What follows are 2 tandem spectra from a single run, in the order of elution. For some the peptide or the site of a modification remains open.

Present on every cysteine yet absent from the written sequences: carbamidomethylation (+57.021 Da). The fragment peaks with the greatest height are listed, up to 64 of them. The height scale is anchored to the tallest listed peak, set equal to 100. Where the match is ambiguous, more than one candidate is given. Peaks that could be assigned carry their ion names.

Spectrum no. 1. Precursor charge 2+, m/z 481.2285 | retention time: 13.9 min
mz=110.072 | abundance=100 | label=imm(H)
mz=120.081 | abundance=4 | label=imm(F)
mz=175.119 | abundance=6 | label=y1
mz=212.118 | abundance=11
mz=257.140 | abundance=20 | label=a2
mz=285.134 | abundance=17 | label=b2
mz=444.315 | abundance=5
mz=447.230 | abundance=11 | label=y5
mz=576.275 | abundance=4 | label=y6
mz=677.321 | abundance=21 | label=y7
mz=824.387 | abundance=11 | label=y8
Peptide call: HFTEAGGSR [0.99]
Monoisotopic mass: 960.4413 Da | Cleavages seen: 5 of 8 | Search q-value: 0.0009 | Protein match: Collagen alpha-3(VI) chain (Col6a3, E9PWQ3) | Measured neutral mass: 960.442 Da

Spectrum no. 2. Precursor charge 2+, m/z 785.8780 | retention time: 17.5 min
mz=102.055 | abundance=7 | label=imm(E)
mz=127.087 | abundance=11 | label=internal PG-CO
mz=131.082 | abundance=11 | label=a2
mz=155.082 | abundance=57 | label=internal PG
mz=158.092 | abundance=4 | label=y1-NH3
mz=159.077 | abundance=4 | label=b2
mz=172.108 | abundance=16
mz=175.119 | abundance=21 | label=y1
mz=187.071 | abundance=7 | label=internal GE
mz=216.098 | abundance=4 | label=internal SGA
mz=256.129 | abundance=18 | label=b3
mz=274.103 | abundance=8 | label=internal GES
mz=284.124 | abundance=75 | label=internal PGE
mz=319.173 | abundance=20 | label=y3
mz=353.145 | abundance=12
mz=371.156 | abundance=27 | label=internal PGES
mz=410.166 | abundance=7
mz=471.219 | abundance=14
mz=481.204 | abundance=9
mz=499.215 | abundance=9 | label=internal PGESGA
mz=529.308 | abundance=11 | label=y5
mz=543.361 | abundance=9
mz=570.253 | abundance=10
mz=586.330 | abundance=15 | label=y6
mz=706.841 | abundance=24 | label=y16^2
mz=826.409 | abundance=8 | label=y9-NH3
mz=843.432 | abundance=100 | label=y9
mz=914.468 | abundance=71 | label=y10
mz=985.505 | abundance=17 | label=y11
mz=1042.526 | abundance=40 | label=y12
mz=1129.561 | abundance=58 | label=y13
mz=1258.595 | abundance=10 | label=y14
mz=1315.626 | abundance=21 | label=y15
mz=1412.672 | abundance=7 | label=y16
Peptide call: GTPGESGAAGP[Oxidation]SGPIGSR [0.70]
Measured neutral mass: 1569.741 Da

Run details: This sample is of Mus musculus origin. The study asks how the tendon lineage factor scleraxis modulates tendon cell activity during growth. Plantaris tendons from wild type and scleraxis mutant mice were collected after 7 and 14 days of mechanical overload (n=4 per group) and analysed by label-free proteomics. Plantaris tendon proteins extracted with 4 M guanidine-HCl; soluble fraction digested with trypsin on StrataClean resin after DTT reduction and iodoacetamide alkylation; nano LC-MS/MS on Ultimate 3000 coupled to Q Exactive. Sample details: material: plantaris tendon; genotype: wild type; treatment: mechanical overload; time: 14 days overload; extract: 4 M guanidine-HCl soluble fraction. The sample was digested using trypsin. The mass spectrometer was Q Exactive.